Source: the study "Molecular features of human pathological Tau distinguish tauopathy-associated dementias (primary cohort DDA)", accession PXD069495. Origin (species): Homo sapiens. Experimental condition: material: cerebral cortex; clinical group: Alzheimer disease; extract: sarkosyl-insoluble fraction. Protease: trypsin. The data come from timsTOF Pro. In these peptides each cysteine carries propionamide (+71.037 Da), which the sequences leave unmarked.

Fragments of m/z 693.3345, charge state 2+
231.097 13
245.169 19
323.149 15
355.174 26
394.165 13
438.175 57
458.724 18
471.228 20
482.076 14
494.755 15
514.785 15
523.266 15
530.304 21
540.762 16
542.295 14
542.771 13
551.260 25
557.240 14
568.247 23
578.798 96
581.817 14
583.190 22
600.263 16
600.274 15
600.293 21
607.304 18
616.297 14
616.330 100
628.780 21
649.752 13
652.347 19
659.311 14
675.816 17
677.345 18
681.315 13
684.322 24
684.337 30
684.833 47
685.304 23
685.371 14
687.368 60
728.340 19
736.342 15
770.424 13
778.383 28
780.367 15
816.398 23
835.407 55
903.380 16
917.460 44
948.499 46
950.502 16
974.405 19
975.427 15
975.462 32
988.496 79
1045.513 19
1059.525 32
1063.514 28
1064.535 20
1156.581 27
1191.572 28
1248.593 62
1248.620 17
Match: HGQDLGTAGSCLR, probability 0.99
Elemental formula: C55H92N20O20S
Precursor error: +1.9 ppm
Explained intensity: 31%
Backbone bonds with an ion: 8 of 12
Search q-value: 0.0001
Specificity: one end was not made by the enzyme
Identified fragments: b3 323.149 | b7^2 355.174 | b4 438.175 | y10-18^2 523.266 | b5 551.260 | y12-17^2 616.297 | y6 677.345 | precursor-18^2 684.322 | precursor-17^2 684.833 | y7 778.383 | b8 780.367 | y8 835.407 | y9 948.499 | y10-18 1045.513 | y10 1063.514 | y11 1191.572 | y12 1248.593